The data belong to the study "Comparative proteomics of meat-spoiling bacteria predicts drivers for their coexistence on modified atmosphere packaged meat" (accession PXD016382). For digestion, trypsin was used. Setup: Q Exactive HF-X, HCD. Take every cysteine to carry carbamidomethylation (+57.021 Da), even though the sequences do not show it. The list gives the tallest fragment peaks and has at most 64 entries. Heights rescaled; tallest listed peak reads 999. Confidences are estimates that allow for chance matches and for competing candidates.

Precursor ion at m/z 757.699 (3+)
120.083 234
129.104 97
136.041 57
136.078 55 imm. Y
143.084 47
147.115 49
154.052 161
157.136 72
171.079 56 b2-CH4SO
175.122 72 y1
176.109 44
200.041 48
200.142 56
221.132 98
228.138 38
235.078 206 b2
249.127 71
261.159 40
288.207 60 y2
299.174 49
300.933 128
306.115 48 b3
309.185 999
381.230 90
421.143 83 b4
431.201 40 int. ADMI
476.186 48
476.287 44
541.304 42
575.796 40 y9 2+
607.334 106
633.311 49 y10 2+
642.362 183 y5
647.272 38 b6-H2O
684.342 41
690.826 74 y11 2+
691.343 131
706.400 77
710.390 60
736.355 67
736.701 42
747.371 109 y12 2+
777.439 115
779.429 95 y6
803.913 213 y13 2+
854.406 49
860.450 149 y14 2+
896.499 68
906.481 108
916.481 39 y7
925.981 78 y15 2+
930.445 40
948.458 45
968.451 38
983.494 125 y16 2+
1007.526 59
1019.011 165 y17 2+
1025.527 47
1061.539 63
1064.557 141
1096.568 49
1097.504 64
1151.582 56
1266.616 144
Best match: SM(ox)ADMIIIDDYAHHPQEIR
Certainty: firm
Molecular formula: C97H151N27O32S2 | Share of listed intensity explained: 32% | Order taken from the database: S1-M2, Y11-A12, P15-E17